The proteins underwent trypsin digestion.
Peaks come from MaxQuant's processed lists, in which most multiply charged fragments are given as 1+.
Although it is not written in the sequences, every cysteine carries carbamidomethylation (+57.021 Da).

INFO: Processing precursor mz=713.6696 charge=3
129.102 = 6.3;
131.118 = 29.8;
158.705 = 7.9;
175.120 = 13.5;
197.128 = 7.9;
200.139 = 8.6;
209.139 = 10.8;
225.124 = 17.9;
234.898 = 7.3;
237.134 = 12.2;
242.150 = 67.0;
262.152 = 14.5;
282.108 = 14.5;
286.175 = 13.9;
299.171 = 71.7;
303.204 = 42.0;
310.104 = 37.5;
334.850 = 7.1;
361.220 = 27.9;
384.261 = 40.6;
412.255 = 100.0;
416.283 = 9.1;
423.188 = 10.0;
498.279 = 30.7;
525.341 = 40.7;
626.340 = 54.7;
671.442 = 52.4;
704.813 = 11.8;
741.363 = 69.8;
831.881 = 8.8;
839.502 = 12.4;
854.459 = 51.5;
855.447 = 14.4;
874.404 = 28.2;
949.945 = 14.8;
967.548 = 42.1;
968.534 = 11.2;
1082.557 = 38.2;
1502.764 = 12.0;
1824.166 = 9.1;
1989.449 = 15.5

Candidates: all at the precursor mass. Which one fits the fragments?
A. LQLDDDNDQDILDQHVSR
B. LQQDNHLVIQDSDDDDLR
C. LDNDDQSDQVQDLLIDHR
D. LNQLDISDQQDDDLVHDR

The peptide is LQLDDDNDQDILDQHVSR (A). Matching the b and y ions to the spectrum gives 10 for A, 2 for B, 1 for C and 1 for D.

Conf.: very high, 99%
Ion assignments: y1 at 175.120 | b2-NH3 at 225.124 | b2 at 242.150 | y2 at 262.152 | y3 at 361.220 | y4 at 498.279 | y5 at 626.340 | y6 at 741.363 | y7 at 854.459 | y8 at 967.548 | y9 at 1082.557